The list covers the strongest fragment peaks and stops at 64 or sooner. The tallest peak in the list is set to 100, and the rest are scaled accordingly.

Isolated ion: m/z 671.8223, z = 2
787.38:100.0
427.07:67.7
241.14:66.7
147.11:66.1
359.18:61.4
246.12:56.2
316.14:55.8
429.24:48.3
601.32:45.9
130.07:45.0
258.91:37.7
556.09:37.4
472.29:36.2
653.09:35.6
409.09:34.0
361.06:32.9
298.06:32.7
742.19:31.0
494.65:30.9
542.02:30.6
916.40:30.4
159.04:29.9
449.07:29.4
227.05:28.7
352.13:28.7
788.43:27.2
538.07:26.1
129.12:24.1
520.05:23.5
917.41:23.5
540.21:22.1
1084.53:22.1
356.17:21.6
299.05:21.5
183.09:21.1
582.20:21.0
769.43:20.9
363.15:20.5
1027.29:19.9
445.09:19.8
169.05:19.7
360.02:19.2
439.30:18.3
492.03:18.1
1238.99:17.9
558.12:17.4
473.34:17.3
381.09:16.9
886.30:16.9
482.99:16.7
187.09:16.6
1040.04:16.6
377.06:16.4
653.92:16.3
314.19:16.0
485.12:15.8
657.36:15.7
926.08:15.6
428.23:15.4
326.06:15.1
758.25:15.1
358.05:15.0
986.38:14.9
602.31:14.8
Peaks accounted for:
  129.12 y1-H2O
  130.07 y1-NH3
  147.11 y1
  169.05 b2
  246.12 y2
  298.06 b3
  359.18 y3
  360.02 y3 M+1
  409.09 b4-H2O
  427.07 b4
  428.23 b4 M+1
  472.29 y4
  538.07 b5-H2O
  556.09 b5
  601.32 y5
  602.31 y5 M+1
  653.09 b6-H2O
  653.92 b6-H2O M+1
  742.19 b7
  769.43 y7-H2O
  787.38 y7
  788.43 y7 M+1
  916.40 y8
Leading candidate: (-17.03)-QGEEEDAEIIVK
Est. probability: 0.99
Not ruled out: none
PTMs: ammonia loss on the N-terminus
Calculated mass: 1341.6300 Da
Intensity explained: 47%
Cleavages seen: 9 of 11
Order taken from the database: Q1-G2, D6-A7

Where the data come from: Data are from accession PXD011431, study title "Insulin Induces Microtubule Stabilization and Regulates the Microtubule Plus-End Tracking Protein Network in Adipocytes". Species listed for the study: Rattus norvegicus and Mus musculus. Fragment m/z values are accurate only to about 0.5.